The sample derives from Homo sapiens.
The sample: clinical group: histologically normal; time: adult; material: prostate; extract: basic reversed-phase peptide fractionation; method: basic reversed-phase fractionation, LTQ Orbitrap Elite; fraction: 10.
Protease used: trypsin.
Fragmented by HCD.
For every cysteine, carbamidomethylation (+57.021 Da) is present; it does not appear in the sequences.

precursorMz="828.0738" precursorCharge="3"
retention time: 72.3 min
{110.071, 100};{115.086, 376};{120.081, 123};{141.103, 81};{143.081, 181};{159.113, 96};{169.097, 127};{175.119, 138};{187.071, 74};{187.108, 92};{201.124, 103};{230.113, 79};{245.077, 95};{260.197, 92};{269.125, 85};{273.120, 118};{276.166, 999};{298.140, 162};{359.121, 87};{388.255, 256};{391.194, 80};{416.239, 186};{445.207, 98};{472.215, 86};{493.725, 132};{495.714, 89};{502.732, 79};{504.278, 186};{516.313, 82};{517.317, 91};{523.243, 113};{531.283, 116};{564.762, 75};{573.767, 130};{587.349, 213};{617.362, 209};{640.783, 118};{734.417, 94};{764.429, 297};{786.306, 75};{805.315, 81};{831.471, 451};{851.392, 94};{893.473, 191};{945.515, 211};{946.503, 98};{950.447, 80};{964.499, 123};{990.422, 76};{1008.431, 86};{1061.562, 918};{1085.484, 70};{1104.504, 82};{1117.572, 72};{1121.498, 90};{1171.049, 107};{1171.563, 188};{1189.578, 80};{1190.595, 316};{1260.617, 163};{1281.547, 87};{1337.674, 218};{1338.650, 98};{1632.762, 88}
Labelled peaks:
imm. H: 110.071
imm. F: 120.081
internal-PA-CO: 141.103
internal-PA: 169.097
y1+: 175.119
internal-EG: 187.071
a2+: 201.124
internal-SGQ: 273.120
y2+: 276.166
internal-EPA: 298.140
y3+: 391.194
b9-H2O++: 445.207
y4+: 504.278
y9++: 531.283
b11-NH3++: 564.762
y5+: 617.362
y6+: 764.429
y7+: 893.473
y8-H2O+: 946.503
y9+: 1061.562
y10+: 1190.595
y11+: 1337.674
Candidates, best first:
1. [Acetyl]-VSGQGLHEGHTFEPAEFIIDTR: 0.99
Modified residues: acetylation on the N-terminus | Formula: C110H164N30O36 | Monoisotopic mass: 2481.1925 Da | Cleavages seen: 10 of 21 | From protein: Filamin-A (FLNA, P21333) | Protein positions: 2052-2073 | Organism: Homo sapiens | Order not fixed by the main ion series: V1-T11, P14-A15